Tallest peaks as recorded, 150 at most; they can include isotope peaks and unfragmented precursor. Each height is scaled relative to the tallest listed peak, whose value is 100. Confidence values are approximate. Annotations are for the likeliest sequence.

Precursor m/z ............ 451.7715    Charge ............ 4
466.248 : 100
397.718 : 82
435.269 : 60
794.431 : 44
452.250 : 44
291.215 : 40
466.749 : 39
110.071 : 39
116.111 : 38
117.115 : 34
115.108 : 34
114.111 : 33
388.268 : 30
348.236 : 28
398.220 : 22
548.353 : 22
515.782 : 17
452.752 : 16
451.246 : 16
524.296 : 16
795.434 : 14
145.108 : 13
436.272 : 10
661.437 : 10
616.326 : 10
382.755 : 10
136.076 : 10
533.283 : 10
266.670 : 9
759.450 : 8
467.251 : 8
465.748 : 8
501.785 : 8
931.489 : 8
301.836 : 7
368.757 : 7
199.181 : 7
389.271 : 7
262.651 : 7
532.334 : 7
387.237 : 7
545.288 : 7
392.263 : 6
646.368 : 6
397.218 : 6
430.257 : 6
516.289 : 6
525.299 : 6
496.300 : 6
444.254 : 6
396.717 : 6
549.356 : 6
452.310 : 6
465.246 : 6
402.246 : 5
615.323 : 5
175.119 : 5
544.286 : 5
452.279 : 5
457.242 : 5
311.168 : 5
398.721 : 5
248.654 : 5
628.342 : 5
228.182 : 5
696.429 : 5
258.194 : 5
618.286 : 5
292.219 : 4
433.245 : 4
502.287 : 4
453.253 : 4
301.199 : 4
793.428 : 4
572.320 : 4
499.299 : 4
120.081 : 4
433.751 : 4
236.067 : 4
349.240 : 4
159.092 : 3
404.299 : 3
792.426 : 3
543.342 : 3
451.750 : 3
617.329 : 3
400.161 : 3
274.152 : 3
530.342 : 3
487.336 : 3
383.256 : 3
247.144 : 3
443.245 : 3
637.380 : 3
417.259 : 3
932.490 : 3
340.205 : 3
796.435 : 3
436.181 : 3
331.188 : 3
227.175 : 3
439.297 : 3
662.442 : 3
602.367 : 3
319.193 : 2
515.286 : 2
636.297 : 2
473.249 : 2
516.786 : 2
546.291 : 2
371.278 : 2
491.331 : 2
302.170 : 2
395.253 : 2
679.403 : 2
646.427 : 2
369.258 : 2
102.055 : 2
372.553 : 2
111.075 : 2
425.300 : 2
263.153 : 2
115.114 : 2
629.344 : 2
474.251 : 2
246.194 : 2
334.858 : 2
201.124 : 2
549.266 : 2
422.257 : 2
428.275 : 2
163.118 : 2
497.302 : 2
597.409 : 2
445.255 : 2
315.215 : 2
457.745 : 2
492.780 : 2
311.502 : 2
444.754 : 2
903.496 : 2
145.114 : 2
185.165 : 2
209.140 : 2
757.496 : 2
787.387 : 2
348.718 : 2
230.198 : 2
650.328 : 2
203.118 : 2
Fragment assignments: y1 +K(+144.10) = 291.215; y2 +G = 348.236; y3 +S = 435.269; y4 +L = 548.353; y5 +L = 661.437; b2 +(+144.10)-K(+144.10)D = 532.334; b2++ = 266.670; b3 +F = 679.403; b3++ = 340.205; b4 +D = 794.431; b4++ = 397.718; b5 +H = 931.489; b5++ = 466.248; b5+++ = 311.168; b6++ +V = 515.782; b7++ +I = 572.320; y3-H2O = 417.259; y4-H2O = 530.342; y6-NH3 = 757.496; b5-H2O++ = 457.242; a5 = 903.496; internal IL-CO = 199.181; internal LS = 201.124; internal IL = 227.175; internal FDH = 400.161; internal DHVI = 465.246; H immonium = 110.071; F immonium = 120.081; cleaved tag = 145.108; reporter = 114.111; reporter = 115.108; reporter = 115.114; reporter = 116.111; reporter = 117.115; H immonium iso1 = 111.075; y1 iso1 = 292.219; b5+++ iso1 = 311.502; y2 iso1 = 349.240; b4++ iso1 = 398.220; b4++ iso2 = 398.721; y3 iso1 = 436.272; b5-H2O++ iso1 = 457.745; b5++ iso1 = 466.749; b5++ iso2 = 467.251; y4 iso1 = 549.356; y5 iso1 = 662.442; b4 iso1 = 795.434; b4 iso2 = 796.435; b5 iso1 = 932.490
First choice: (+144.10)-K(+144.10)DFDHVILLSGK(+144.10) 0.99
Modifications: an iTRAQ 4-plex tag on the N-terminus, an iTRAQ 4-plex tag on K1 and an iTRAQ 4-plex tag on K12 | Molecular formula: C75[13C]9H138N19[15N]3O21 | Theoretical neutral mass: 1803.0620 Da | Matched intensity: 61% | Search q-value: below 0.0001 | Source protein: Disintegrin and metalloproteinase domain-containing protein 7 (Adam7, O35227) | Position in protein: 283-294 | Organism: Mus musculus | Order not shown by the fragments: K1-D2

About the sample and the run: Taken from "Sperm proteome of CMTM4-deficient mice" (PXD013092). This one is from Mus musculus. Experimental condition: material: sperm; itraq mix: Cmtm4 knockout and wild type. The protease here was trypsin. Note that the instrument was Q Exactive.